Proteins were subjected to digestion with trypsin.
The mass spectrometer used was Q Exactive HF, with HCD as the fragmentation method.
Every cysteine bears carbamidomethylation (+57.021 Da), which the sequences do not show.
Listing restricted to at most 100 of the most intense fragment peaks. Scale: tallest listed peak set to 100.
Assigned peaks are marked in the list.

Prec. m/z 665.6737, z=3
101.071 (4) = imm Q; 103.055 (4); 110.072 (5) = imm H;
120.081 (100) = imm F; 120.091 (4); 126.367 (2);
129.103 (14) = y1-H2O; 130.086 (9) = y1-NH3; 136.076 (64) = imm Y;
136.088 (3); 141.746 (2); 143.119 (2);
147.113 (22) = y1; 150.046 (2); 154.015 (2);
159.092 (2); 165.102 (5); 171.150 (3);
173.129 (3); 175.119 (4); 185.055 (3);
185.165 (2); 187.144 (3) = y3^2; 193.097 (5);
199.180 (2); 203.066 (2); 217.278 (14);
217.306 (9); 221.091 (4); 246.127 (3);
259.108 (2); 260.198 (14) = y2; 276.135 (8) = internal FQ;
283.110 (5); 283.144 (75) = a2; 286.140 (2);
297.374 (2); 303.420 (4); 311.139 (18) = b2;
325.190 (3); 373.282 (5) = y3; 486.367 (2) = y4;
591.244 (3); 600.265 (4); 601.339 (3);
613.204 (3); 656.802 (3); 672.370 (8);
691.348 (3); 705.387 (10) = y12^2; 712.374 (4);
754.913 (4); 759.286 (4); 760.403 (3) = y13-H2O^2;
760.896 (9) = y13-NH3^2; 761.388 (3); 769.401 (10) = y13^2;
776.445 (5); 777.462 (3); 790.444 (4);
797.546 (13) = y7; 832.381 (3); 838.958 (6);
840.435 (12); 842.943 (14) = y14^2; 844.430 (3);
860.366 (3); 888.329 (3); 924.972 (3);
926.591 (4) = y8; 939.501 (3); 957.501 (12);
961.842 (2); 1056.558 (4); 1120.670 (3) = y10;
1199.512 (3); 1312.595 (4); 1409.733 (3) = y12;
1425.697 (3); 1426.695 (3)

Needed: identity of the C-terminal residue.
Lysine, written K.

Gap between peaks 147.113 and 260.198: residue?
Between the peaks lies a gap of 113.085, matching leucine or isoleucine (L/I), for which the residue mass is 113.084.

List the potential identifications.
FYFQCEGHEPTLLLIK
Estimated confidence: 99%
Other contenders: n/a

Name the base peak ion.
The annotation at m/z 120.081 is imm F, which stands for the immonium ion of phenylalanine.

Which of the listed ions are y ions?
y1, y2, y3, y4, y7, y8, y10, y12, y13 and y14.